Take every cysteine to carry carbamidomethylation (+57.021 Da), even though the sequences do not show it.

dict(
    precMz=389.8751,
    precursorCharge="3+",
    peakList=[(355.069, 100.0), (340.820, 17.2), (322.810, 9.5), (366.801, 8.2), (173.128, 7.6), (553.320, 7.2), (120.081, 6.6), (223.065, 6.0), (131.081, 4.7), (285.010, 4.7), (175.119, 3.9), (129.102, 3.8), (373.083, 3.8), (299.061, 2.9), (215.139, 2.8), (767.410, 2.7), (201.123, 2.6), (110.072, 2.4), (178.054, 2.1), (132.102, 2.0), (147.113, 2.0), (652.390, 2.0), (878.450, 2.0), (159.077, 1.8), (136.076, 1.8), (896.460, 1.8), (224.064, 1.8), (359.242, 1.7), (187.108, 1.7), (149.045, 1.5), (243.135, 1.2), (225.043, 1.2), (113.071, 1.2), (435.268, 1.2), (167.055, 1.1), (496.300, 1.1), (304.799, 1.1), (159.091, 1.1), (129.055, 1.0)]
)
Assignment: ASLEDVGHALR, good, 90%
PTMs: none
Molecular formula: C49H82N16O17
Calculated mass: 1166.6044 Da
Mass error: -0.8 ppm
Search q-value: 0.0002
Stretches of unproven order: A1-S2, A9-L10
Matched peaks:
553.32,y_5
131.08,a_2
175.12,y_1
767.41,y_7
110.07,H immonium
652.39,y_6
878.45,y_8-18
159.08,b_2
896.46,y_8
359.24,y_3
496.30,y_4

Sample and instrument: Digest: trypsin. Instrument | Orbitrap Fusion. Multiply charged fragments may be listed at their singly charged m/z, since the data were charge-deconvoluted.